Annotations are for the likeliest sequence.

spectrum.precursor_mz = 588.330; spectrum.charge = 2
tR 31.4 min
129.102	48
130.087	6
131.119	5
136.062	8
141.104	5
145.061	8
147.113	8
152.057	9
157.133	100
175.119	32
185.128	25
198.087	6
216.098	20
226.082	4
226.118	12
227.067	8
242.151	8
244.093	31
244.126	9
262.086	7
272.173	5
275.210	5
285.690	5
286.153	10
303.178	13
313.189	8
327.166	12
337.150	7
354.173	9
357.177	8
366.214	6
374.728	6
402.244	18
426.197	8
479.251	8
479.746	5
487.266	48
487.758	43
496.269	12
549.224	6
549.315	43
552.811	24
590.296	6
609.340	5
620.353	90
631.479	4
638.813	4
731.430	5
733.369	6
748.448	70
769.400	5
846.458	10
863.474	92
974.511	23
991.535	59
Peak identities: 157.133 -> a2, 175.119 -> y1, 185.128 -> b2, 216.098 -> int(QD-CO), 242.151 -> int(LQ), 244.093 -> int(QD), 286.153 -> y2-NH3, 303.178 -> y2, 313.189 -> b3, 357.177 -> int(LQD), 366.214 -> y6-NH3++, 374.728 -> y6++, 402.244 -> y3, 487.266 -> y8-H2O++, 487.758 -> y8-NH3++, 496.269 -> y8++, 549.315 -> y4, 552.811 -> y9++, 609.340 -> b6-H2O, 620.353 -> y5, 731.430 -> y6-NH3, 748.448 -> y6, 846.458 -> y7-NH3, 863.474 -> y7, 974.511 -> y8-NH3, 991.535 -> y8
Call: ALQDKAFVQR, 99%
Formula: C52H86N16O15 | Calculated mass: 1174.6459 Da | Matched intensity: 77% | Bonds covered: 9 of 9 | Taxon: Cupriavidus metallidurans | Measured neutral mass: 1174.645 Da | Order not shown by the fragments: none

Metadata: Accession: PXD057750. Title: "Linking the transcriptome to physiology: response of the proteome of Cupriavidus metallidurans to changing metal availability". In terms of species, the sample is from Cupriavidus metallidurans CH34. Sample details: medium: Tris-buffered mineral salt medium with sodium gluconate. For digestion, trypsin was used. The peptide ions were fragmented by HCD; the mass spectrometer was Orbitrap Exploris 480.